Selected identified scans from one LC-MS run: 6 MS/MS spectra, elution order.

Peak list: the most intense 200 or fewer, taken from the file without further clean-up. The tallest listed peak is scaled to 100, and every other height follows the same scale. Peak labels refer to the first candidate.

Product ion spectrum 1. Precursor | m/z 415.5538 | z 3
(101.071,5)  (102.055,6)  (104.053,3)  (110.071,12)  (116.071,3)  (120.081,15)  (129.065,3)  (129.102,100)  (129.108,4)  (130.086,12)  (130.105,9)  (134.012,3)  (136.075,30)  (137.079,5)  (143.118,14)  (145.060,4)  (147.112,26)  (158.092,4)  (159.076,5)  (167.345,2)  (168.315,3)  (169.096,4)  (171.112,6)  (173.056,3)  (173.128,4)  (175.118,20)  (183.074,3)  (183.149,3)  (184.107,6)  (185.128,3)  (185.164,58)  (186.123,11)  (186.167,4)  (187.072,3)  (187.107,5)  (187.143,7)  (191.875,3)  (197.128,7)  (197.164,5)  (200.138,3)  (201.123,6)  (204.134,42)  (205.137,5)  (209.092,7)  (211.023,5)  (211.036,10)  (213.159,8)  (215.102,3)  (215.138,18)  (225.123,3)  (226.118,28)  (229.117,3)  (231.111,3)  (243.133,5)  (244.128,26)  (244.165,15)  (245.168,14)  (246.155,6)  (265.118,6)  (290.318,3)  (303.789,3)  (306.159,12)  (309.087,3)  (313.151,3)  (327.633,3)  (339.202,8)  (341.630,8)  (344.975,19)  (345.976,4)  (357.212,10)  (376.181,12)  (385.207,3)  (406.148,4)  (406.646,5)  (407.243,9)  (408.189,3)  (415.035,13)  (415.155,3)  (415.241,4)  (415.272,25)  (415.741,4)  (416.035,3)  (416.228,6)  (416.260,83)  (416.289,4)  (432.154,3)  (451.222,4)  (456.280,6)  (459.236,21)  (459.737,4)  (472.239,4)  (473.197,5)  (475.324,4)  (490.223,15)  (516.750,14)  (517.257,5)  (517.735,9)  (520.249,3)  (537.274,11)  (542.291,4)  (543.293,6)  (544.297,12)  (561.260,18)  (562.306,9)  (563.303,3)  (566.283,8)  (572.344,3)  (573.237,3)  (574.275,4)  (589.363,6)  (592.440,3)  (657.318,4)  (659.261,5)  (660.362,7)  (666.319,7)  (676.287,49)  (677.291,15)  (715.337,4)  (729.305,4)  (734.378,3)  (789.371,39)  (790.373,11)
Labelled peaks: 147.112 y1 +K; 204.134 y2 +G; 376.181 y4 +GD; 490.223 y5 +N; 561.260 y6 +A; 676.287 y7 +D; 789.371 y8 +I; 459.236 y9²⁺ +K; 516.750 y10²⁺ +D; 566.283 y11²⁺ +V; 213.159 b2 +LV; 456.280 b4 +DK; 129.102 y1-H2O; 130.086 y1-NH3; 186.123 y2-H2O; 187.107 y2-NH3; 473.197 y5-NH3; 659.261 y7-NH3; 185.164 a2; 357.212 DKI internal; 472.239 DKID internal; 130.105 y1-H2O+i; 186.167 a2+i; 205.137 y2+i; 459.737 y9²⁺+i; 517.257 y10²⁺+i; 677.291 y7+i; 790.373 y8+i
Candidates:
1. LVDKIDANGDGK, 0.99
Elemental formula: C52H89N15O20; Matched intensity: 42%; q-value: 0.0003

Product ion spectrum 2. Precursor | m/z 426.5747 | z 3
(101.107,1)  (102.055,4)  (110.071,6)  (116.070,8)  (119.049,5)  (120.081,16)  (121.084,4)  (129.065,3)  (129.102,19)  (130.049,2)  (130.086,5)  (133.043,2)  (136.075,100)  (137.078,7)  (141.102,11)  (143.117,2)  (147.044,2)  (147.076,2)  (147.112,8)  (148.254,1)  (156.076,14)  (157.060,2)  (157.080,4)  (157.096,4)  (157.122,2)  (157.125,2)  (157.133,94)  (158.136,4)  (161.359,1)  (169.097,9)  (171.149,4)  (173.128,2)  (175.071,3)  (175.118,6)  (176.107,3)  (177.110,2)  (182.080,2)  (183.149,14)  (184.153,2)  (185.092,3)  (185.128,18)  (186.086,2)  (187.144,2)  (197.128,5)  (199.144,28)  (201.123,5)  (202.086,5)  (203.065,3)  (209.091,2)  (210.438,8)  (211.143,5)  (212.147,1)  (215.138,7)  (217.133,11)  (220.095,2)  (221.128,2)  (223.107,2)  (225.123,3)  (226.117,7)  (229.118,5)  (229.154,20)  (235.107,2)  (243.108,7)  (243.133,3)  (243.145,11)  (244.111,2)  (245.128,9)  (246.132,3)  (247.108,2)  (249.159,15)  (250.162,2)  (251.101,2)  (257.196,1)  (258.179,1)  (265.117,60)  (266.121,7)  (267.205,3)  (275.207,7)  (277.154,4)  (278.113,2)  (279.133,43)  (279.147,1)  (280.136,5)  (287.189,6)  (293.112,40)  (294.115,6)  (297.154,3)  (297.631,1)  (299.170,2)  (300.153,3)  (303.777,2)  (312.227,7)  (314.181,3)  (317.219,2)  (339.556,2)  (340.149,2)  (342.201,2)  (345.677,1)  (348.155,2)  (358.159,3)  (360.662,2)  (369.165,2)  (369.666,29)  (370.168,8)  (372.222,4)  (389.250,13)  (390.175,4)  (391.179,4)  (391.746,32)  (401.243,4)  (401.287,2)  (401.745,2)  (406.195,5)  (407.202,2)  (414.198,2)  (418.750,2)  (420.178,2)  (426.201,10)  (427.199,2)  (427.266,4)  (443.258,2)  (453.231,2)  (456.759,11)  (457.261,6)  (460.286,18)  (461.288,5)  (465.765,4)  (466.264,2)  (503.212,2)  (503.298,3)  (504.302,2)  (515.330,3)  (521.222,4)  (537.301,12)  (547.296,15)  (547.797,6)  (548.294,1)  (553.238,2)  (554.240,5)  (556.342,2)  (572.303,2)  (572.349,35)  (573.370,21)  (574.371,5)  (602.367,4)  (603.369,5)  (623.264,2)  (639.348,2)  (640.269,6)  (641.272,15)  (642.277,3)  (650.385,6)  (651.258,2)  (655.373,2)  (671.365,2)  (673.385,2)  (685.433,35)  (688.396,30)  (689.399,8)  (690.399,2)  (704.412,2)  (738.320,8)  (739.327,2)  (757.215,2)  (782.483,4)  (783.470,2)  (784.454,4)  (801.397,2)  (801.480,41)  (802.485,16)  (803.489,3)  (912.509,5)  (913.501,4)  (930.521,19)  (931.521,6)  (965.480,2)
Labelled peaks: 147.112 y1 +K; 275.207 y2 +K; 389.250 y3 +N; 460.286 y4 +A; 573.370 y5 +L; 287.189 y5²⁺; 688.396 y6 +D; 801.480 y7 +L; 401.243 y7²⁺; 930.521 y8 +E; 465.765 y8²⁺; 547.296 y9²⁺ +Y; 185.128 b2 +AL; 129.102 y1-H2O; 130.086 y1-NH3; 257.196 y2-H2O; 258.179 y2-NH3; 372.222 y3-NH3; 443.258 y4-NH3; 556.342 y5-NH3; 671.365 y6-NH3; 783.470 y7-H2O; 784.454 y7-NH3; 912.509 y8-H2O; 913.501 y8-NH3; 456.759 y8-H2O²⁺; 572.303 b5-H2O; 157.133 a2; 299.170 LAN internal; 300.153 DLA internal; 314.181 ANK internal; 340.149 ELD-H2O internal; 342.201 LDL internal; 358.159 ELD internal; 406.195 LYE internal; 414.198 DLAN internal; 427.266 LANK internal; 521.222 YELD internal; 101.107 imm(K); 102.055 imm(E); 136.075 imm(Y); 137.078 imm(Y)+i; 158.136 a2+i; 401.745 y7²⁺+i; 407.202 LYE internal+i; 457.261 y8-H2O²⁺+i; 461.288 y4+i; 466.264 y8²⁺+i; 547.797 y9²⁺+i; 548.294 y9²⁺+2i; 574.371 y5+i; 689.399 y6+i; 690.399 y6+2i; 802.485 y7+i; 803.489 y7+2i; 931.521 y8+i
Candidates:
1. ALYELDLANKK, 0.99
Elemental formula: C58H96N14O18; Matched intensity: 42%; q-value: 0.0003

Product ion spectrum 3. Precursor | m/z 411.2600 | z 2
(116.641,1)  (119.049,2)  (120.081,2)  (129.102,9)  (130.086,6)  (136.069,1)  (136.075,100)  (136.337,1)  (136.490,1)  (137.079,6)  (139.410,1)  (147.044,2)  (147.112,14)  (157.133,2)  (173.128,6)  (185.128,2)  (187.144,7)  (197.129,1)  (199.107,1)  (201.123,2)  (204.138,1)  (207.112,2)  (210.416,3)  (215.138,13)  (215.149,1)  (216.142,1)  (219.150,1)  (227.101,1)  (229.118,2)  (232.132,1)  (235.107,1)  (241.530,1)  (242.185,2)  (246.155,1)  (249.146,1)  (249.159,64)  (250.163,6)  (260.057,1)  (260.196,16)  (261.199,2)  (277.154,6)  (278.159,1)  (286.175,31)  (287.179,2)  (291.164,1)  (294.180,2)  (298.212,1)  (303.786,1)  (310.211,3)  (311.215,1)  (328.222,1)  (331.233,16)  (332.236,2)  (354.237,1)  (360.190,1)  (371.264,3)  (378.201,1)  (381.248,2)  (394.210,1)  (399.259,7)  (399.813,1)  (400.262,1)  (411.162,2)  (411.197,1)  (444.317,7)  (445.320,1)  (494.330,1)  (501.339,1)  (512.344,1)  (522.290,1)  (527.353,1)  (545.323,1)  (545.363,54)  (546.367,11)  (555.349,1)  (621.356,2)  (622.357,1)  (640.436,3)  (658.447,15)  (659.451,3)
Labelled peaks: 147.112 y1 +K; 260.196 y2 +L; 331.233 y3 +A; 444.317 y4 +L; 545.363 y5 +T; 658.447 y6 +I; 277.154 b2 +YI; 378.201 b3 +T; 129.102 y1-H2O; 130.086 y1-NH3; 242.185 y2-H2O; 527.353 y5-H2O; 640.436 y6-H2O; 360.190 b3-H2O; 249.159 a2; 157.133 LA-CO internal; 185.128 LA internal; 187.144 IT-CO internal; 197.129 IT-H2O internal; 215.138 IT internal; 286.175 TLA internal; 298.212 LAL internal; 310.211 ITL-H2O internal; 328.222 ITL internal; 399.259 ITLA internal; 136.075 imm(Y); 137.079 imm(Y)+i; 216.142 IT internal+i; 250.163 a2+i; 261.199 y2+i; 278.159 b2+i; 287.179 TLA internal+i; 311.215 ITL-H2O internal+i; 332.236 y3+i; 400.262 ITLA internal+i; 445.320 y4+i; 546.367 y5+i; 659.451 y6+i
Candidates:
1. YITLALK, 0.99
Elemental formula: C40H68N8O10; Matched intensity: 88%; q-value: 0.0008

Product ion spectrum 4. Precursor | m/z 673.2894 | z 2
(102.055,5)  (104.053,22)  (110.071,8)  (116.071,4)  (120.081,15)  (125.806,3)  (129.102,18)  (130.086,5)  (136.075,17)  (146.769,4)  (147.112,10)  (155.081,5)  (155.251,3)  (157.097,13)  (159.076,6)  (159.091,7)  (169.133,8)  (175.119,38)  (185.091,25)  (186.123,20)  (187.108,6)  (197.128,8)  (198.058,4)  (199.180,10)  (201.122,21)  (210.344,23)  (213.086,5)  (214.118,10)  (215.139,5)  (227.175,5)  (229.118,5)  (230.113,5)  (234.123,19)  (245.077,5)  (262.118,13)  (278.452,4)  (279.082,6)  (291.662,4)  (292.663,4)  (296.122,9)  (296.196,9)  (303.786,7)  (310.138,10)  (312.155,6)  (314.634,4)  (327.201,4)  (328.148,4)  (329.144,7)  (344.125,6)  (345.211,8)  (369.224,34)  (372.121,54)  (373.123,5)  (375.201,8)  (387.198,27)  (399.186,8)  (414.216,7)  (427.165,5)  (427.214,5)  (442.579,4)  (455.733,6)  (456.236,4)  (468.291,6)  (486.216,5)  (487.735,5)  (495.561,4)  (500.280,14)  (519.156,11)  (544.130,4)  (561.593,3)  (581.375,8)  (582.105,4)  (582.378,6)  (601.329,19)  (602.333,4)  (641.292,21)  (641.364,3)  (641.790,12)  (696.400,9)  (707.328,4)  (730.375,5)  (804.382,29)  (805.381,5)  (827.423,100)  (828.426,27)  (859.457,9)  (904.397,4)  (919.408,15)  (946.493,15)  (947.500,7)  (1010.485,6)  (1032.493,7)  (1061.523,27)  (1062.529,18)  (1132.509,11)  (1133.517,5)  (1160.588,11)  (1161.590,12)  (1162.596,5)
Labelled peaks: 175.119 y1 +R; 387.198 y3 +PD; 500.280 y4 +L; 601.329 y5 +T; 730.375 y6 +E; 827.423 y7 +P; 414.216 y7²⁺; 487.735 y8²⁺ +M[Oxidation]; 372.121 b3 +[Gln->pyro-Glu]-QEM; 519.156 b4 +M[Oxidation]; 455.733 y8-CH4SO²⁺; 213.086 a2; 344.125 a3; 641.292 precursor-CH4SO²⁺; 310.138 PET-H2O internal; 328.148 PET internal; 427.214 TLPD internal; 102.055 imm(E); 104.053 imm(M); 373.123 b3+i; 456.236 y8-CH4SO²⁺+i; 602.333 y5+i; 641.790 precursor-CH4SO²⁺+i; 828.426 y7+i
Candidates:
1. [Gln->pyro-Glu]-QEMM[Oxidation]PETLPDR, 0.99
Elemental formula: C55H88N14O21S2; Matched intensity: 38%; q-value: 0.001

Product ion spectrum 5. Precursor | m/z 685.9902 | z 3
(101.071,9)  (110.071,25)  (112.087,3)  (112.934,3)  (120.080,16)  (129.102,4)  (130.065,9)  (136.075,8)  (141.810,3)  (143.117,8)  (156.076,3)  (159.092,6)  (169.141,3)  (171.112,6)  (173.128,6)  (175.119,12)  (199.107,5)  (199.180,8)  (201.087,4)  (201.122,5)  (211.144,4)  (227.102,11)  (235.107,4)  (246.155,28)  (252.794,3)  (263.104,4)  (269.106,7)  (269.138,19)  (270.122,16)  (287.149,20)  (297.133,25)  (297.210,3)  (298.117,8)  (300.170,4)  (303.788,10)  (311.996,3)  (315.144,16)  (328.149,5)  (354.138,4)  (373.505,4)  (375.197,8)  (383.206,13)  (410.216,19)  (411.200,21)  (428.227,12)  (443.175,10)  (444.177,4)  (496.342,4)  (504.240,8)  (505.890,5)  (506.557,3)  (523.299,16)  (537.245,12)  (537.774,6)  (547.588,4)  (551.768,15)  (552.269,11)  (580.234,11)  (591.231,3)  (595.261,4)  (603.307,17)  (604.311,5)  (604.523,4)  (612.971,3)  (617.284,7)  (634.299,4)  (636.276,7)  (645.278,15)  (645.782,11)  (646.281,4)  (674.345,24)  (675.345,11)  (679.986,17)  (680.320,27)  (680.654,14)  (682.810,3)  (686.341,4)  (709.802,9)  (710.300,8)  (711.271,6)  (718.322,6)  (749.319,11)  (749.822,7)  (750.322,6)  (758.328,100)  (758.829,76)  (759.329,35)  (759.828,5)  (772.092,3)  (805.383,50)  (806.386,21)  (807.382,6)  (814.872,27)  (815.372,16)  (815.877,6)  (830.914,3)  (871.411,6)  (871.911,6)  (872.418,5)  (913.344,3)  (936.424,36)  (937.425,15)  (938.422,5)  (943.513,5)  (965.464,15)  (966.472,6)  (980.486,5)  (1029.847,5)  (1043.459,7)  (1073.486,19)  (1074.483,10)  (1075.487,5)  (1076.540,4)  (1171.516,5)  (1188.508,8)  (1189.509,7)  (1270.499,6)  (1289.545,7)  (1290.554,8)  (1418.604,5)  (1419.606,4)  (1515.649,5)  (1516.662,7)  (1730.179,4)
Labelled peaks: 175.119 y1 +R; 246.155 y2 +A; 375.197 y3 +E; 504.240 y4 +E; 603.307 y5 +V; 674.345 y6 +A; 805.383 y7 +M; 936.424 y8 +M; 1073.486 y9 +H; 537.245 y9²⁺; 1188.508 y10 +D; 1289.545 y11 +T; 645.278 y11²⁺; 1418.604 y12 +E; 709.802 y12²⁺; 1515.649 y13 +P; 758.328 y13²⁺; 814.872 y14²⁺ +L; 871.411 y15²⁺ +I; 315.144 b2 +QW; 428.227 b3 +I; 636.276 y11-H2O²⁺; 749.319 y13-H2O²⁺; 297.133 b2-H2O; 298.117 b2-NH3; 410.216 b3-H2O; 411.200 b3-NH3; 523.299 b4-H2O; 965.464 b8-H2O; 551.768 b9-H2O²⁺; 617.284 b10-H2O²⁺; 682.810 b11-H2O²⁺; 718.322 b12-H2O²⁺; 101.071 a1; 287.149 a2; 679.986 precursor-H2O³⁺; 680.320 precursor-NH3³⁺; 143.117 AV-CO internal; 171.112 AV internal; 199.107 PE-CO internal; 201.087 EA internal; 211.144 LP internal; 227.102 PE internal; 269.106 HM internal; 300.170 WI internal; 328.149 PET internal; 354.138 TDH internal; 443.175 PETD internal; 580.234 PETDH internal; 711.271 PETDHM internal; 110.071 imm(H); 112.087 imm(R-NH3); 159.092 imm(W); 444.177 PETD internal+i; 552.269 b9-H2O²⁺+i; 604.311 y5+i; 645.782 y11²⁺+i; 646.281 y11²⁺+2i; 675.345 y6+i; 680.654 precursor-NH3³⁺+i; 710.300 y12²⁺+i; 749.822 y13-H2O²⁺+i; 750.322 y13-H2O²⁺+2i; 758.829 y13²⁺+i; 759.329 y13²⁺+2i; 759.828 y13²⁺+3i; 806.386 y7+i; 807.382 y7+2i; 815.372 y14²⁺+i; 815.877 y14²⁺+2i; 871.911 y15²⁺+i; 872.418 y15²⁺+2i; 937.425 y8+i; 938.422 y8+2i; 966.472 b8-H2O+i; 1074.483 y9+i; 1075.487 y9+2i; 1189.509 y10+i; 1290.554 y11+i; 1419.606 y12+i; 1516.662 y13+i
Candidates:
1. QWILPETDHMMAVEEAR, 0.99
Elemental formula: C89H138N24O28S2; Matched intensity: 82%; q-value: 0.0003

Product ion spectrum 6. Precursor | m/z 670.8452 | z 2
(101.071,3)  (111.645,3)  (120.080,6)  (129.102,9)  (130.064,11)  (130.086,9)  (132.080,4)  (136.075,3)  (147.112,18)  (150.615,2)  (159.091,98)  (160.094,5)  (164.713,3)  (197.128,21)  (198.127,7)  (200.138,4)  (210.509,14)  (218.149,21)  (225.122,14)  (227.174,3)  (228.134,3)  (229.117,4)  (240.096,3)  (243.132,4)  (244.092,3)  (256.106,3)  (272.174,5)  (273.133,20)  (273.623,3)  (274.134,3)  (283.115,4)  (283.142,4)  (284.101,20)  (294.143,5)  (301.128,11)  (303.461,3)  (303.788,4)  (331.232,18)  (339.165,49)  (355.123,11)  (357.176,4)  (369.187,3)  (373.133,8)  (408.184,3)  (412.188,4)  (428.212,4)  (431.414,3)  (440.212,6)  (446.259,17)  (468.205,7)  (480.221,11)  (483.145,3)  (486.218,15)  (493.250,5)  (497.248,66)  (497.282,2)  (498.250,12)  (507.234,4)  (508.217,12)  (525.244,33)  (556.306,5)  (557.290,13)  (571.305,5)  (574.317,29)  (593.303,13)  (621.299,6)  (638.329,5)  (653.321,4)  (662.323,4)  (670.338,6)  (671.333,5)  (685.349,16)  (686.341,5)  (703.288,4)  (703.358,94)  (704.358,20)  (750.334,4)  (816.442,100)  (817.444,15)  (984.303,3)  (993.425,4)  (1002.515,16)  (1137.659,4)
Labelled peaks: 147.112 y1 +K; 218.149 y2 +A; 331.232 y3 +L; 446.259 y4 +D; 574.317 y5 +Q; 703.358 y6 +E; 816.442 y7 +L; 1002.515 y8 +W; 225.122 b2 +[Gln->pyro-Glu]-QL; 339.165 b3 +N; 525.244 b4 +W; 638.329 b5 +L; 129.102 y1-H2O; 130.086 y1-NH3; 200.138 y2-H2O; 556.306 y5-H2O; 557.290 y5-NH3; 685.349 y6-H2O; 493.250 y8-NH3²⁺; 507.234 b4-H2O; 508.217 b4-NH3; 621.299 b5-NH3; 993.425 b8-NH3; 197.128 a2; 497.248 a4; 662.323 precursor-NH3²⁺; 228.134 LN internal; 229.117 DL internal; 243.132 LE internal; 244.092 QD internal; 273.133 NW-CO internal; 301.128 NW internal; 355.123 EQD-H2O internal; 357.176 QDL internal; 373.133 EQD internal; 428.212 QDLA internal; 486.218 LEQD internal; 101.071 imm(Q); 159.091 imm(W); 160.094 imm(W)+i; 274.134 NW-CO internal+i; 498.250 a4+i; 704.358 y6+i; 817.444 y7+i
Candidates:
1. [Gln->pyro-Glu]-QLNWLEQDLAK, 0.99
Elemental formula: C61H93N15O19; Matched intensity: 80%; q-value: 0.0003

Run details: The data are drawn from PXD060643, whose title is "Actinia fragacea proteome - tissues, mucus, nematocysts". The biological source of the sample is Actinia fragacea. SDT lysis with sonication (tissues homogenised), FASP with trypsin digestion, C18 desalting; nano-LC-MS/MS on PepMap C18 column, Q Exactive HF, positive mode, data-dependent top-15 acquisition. Experimental condition: extract: SDT buffer protein extract, trypsin digest. enzyme=trypsin. The peptide ions were fragmented by HCD; the mass spectrometer was Q Exactive HF.